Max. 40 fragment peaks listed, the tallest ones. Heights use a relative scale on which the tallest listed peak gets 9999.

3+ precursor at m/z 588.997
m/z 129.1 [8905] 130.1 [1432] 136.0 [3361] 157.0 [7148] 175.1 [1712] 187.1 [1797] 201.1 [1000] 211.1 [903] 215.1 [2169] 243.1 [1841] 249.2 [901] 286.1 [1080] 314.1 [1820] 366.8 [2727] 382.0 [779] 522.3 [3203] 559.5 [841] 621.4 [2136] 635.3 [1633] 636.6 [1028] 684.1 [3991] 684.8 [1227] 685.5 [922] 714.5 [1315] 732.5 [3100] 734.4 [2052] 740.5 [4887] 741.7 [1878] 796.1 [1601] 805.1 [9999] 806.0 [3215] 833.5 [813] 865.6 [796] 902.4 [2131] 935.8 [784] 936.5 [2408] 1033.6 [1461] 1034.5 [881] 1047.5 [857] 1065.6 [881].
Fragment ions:
129.1  a2
136.0  imm Y
157.0  b2
175.1  y1
286.1  b3
366.8  y6²⁺
522.3  y4
635.3  y5
684.1  y11²⁺
732.5  y6
740.5  y12²⁺
796.1  b14²⁺ or y13-H2O²⁺
805.1  y13²⁺
1033.6  b9
1034.5  b9 isotope
1047.5  y9
Candidate: GVELYRAPFPLYALR, probability 0.99
Molecular formula: C85H129N21O20 | Calculated mass: 1763.9723 Da | Intensity explained: 62% | Cleavages seen: 8 of 14 | Source protein: Guanine nucleotide-exchange factor SEC12 (Preb, Q9WUQ2) | Location: 6-20 | Neutral mass: 1763.969 Da | Order not shown by the fragments: G1-V2, Y5-R6, A7-F9, Y12-L14

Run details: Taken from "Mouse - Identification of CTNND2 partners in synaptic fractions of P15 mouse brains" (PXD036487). Sample source (organism): Mus musculus. The sample: strain: Swiss; material: brain synaptic membrane fraction; time: postnatal day 15. Digestion of the proteins employed trypsin. MS instrument: Orbitrap Fusion | fragmentation: HCD. Fragment tolerance: 0.5 m/z.